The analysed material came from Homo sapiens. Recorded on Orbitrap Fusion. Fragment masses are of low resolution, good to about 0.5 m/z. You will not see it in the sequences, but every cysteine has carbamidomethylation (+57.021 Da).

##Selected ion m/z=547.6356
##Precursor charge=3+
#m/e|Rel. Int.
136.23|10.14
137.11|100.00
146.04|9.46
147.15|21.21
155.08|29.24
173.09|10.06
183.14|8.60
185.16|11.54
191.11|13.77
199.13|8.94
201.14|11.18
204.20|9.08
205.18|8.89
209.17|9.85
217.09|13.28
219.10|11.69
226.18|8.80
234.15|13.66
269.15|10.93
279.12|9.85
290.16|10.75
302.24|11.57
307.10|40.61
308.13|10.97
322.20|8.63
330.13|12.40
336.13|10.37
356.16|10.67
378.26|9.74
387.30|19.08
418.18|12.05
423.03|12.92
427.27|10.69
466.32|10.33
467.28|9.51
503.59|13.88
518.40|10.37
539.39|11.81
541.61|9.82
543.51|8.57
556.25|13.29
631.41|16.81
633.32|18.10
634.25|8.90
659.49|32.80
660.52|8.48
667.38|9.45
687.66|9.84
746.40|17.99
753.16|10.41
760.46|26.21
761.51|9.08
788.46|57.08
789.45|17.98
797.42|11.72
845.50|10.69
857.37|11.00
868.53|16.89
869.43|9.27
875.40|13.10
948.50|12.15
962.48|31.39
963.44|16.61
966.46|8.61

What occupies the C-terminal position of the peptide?
Lysine, i.e. K.

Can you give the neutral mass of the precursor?
Computed: 1639.885 Da. Method: (m/z − 1.00728) × 3.

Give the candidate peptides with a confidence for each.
{"K[Label:13C(6)15N(2)]ITDGLHALQEASNK[Label:13C(6)15N(2)]": "secure"}

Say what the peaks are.
- y1-H2O+, 137.11
- y1+, 155.08
- y2+, 269.15
- y3+, 356.16
- b7++, 387.30
- b8++, 423.03
- y4+, 427.27
- b4+, 466.32
- y9++, 503.59
- b10++, 543.51
- y5+, 556.25
- y14++, 753.16
- y7+, 797.42
- y8+, 868.53
- y8+ isotope, 869.43

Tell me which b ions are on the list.
b4, b7, b8 and b10.

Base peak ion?
The peak at m/z 137.11 is the ion y1-H2O+, which here means the last residue (K), charge 1+ after loss of water.